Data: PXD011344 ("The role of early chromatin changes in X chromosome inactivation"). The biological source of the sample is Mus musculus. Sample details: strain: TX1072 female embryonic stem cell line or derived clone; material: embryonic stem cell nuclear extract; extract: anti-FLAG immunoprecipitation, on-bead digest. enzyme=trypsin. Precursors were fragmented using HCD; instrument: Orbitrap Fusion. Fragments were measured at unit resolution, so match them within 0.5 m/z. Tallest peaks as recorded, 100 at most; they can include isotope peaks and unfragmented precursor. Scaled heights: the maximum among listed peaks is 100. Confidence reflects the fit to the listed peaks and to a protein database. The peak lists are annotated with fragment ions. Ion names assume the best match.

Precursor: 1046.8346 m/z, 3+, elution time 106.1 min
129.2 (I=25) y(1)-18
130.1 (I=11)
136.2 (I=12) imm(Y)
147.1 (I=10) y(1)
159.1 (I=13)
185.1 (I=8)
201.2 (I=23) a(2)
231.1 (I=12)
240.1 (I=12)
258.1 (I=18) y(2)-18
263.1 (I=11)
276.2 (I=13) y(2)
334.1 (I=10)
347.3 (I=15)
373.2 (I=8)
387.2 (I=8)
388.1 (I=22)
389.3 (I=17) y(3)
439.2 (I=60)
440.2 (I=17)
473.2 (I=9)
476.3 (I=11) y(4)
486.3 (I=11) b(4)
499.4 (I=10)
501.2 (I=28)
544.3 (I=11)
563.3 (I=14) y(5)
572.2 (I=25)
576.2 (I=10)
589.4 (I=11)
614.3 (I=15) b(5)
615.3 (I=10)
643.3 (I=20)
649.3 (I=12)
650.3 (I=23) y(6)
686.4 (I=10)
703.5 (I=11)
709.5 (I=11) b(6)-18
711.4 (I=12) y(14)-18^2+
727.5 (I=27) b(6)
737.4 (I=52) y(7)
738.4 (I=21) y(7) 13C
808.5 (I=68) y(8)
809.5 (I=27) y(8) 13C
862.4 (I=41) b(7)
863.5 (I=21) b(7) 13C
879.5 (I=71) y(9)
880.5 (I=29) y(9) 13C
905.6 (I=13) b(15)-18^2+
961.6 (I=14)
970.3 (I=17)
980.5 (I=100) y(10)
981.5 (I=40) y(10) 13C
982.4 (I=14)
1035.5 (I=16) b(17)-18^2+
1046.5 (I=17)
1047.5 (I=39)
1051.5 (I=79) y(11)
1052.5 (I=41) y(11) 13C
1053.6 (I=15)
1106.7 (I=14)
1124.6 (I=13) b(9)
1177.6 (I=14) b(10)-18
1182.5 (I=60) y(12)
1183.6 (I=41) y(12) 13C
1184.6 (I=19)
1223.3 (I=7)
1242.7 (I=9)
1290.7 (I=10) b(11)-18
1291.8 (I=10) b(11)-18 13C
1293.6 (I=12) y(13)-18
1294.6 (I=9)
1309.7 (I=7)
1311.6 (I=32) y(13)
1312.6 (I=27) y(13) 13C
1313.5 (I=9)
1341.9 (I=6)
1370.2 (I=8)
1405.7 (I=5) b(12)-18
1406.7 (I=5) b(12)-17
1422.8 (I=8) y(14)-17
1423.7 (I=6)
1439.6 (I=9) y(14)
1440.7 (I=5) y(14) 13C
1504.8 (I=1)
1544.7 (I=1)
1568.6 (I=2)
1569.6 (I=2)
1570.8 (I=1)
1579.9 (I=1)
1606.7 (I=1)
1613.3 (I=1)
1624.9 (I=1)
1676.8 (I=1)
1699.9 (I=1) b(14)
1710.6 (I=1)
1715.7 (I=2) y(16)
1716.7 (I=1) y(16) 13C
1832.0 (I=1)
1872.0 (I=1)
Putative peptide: DIKEKLC(diox)YVALDFEQEMATAASSSSLEK
Confidence: 90%
Alternatives: -
Molecular formula: C134H216N32O50S2
Calculated mass: 3137.4784 Da
Error: +1.1 ppm
Share of listed intensity explained: 65%
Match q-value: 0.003
Neutral mass: 3137.482 Da